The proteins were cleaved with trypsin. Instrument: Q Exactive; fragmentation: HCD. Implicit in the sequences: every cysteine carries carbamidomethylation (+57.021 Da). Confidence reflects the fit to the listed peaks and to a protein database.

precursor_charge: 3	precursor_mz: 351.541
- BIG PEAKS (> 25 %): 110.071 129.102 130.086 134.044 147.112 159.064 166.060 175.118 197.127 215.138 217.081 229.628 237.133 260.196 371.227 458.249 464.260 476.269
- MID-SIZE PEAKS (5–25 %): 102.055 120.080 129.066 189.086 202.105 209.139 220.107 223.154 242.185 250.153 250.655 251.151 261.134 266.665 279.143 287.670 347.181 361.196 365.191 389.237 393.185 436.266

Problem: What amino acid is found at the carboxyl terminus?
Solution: Lysine, symbol K.

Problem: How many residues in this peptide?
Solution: It contains 9 residues.

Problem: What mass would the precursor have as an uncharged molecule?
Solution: Subtract 1.00728 from the m/z and multiply the result by 3: 1051.601 Da.

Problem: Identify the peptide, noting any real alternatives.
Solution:
- VHINISEIK (0.99)

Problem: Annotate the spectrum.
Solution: 237.133 b2, 147.112 y1, 260.196 y2, 110.071 imm(H), 129.102 y1-H2O, 130.086 y1-NH3, 464.260 b4, 476.269 y4, 371.227 y3-H2O, 217.081 int. SE, 251.151 int. HI, 189.086 int. SE-CO, 365.191 int. HIN, 102.055 imm(E), 209.139 a2, 223.154 int. HI-CO, 436.266 a4, 242.185 y2-H2O, 389.237 y3